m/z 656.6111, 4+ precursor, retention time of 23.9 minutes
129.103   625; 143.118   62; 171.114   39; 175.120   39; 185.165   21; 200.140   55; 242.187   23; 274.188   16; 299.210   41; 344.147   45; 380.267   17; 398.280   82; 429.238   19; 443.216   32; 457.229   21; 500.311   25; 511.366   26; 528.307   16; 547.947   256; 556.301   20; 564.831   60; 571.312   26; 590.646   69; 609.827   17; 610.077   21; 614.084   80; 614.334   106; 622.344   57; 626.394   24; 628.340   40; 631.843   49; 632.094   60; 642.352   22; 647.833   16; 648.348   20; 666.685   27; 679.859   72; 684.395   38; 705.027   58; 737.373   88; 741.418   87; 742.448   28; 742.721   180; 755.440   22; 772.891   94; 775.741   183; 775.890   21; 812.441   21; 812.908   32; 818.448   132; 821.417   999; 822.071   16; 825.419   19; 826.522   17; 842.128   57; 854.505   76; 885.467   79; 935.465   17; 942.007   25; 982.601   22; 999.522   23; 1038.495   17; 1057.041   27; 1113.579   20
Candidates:
#1 VAKVLDDIKPADDDETAGVNIIRR (99%)
Molecular formula: C112H191N33O39 | Calculated mass: 2622.3977 Da | Precursor error: +6.7 ppm | Intensity explained: 77% | Protein: Chaperonin GroEL (groEL, Q72AL6) | Species: Nitratidesulfovibrio vulgaris
Annotation:
a2: 143.12
b2: 171.11
y1: 175.12
internal AK: 200.14
internal IK: 242.19
b3: 299.21
internal LDD: 344.15
b4-H2O: 380.27
b4: 398.28
internal VLDD: 443.22
internal LDDI: 457.23
y9^2+: 500.31
b5: 511.37
y15^3+: 547.95
y10^2+: 564.83
y16^3+: 590.65
y22^4+: 614.08
y22^4+ iso1: 614.33
y11^2+: 622.34
b6: 626.39
y17^3+: 628.34
y23^4+: 631.84
y23^4+ iso1: 632.09
y18^3+: 666.69
y12^2+: 679.86
y19^3+: 705.03
y13^2+: 737.37
b7: 741.42
y20^3+: 742.72
y14^2+: 772.89
y21^3+: 775.74
b15^2+: 812.91
y22^3+: 818.45
y15^2+: 821.42
y23^3+: 842.13
b8: 854.51
y16^2+: 885.47
y17^2+: 942.01
b9: 982.60
y18^2+: 999.52
y19^2+: 1057.04
y20^2+: 1113.58

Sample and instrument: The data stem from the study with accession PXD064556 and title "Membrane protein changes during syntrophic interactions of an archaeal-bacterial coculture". The study covers Nitratidesulfovibrio vulgaris str. Hildenborough and Methanococcus maripaludis S2. Digest: trypsin. These are HCD spectra acquired on Orbitrap Exploris 480.